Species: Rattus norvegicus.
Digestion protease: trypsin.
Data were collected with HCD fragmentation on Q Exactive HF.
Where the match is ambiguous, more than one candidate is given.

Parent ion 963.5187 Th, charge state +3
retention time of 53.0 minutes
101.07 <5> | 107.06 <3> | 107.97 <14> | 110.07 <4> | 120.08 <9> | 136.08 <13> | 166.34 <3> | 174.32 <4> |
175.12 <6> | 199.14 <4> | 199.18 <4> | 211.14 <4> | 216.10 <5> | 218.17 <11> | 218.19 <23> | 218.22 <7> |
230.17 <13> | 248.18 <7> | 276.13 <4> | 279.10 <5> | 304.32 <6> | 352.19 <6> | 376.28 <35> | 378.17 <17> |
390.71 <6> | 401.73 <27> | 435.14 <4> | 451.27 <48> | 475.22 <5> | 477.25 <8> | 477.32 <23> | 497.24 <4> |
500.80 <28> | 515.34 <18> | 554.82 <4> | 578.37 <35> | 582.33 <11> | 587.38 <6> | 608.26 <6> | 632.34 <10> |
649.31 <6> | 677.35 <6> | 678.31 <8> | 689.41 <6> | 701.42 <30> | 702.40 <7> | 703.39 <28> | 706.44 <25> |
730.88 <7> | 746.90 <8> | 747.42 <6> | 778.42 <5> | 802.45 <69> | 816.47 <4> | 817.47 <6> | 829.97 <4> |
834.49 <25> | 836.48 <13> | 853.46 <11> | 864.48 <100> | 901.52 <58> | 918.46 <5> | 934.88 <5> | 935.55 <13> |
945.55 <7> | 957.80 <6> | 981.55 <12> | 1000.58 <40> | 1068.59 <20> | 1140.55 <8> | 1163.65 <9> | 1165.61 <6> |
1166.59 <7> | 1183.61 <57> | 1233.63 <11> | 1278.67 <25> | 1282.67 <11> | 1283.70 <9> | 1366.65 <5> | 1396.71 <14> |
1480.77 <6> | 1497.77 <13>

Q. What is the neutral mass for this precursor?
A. The m/z less the proton mass (1.00728), all multiplied by 3, is 2887.534 Da.

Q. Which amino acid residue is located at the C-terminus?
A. The residue is lysine (K).

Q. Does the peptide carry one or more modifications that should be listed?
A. Yes, the following: a TMT 6/10/11-plex tag on the N-terminus, deamidation on N15 and a TMT 6/10/11-plex tag on K22.

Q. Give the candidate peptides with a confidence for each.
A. (tmt)-DSTVAVVVYDITNVN(deam)SFQQTTK(tmt) (prob. 0.99)

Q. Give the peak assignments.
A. y1 +K(tmt) 376.28, y2 +T 477.32, y3 +T 578.37, y4 +Q 706.44, y5 +Q 834.49, y6 +F 981.55, y7 +S 1068.59, y8 +N(deam) 1183.61, y9 +V 1282.67, y10 +N 1396.71, y11 +T 1497.77, b4 632.34, b5 +A 703.39, b6 +V 802.45, b7 +V 901.52, b8 +V 1000.58, b9 +Y 1163.65, b10 +D 1278.67, y4-NH3 689.41, y5-H2O 816.47, y5-NH3 817.47, y8-H2O 1165.61, y8-NH3 1166.59, y11-NH3 1480.77, VV internal 199.14, TN internal 216.10, FQ internal 276.13, YD internal 279.10, VYD internal 378.17, immonium Q 101.07, immonium F 120.08, immonium Y 136.08, cleaved tag 230.17

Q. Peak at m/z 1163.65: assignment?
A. That's b9 at m/z 1163.65, in other words the first 9 residues (DSTVAVVVY), charge 1+.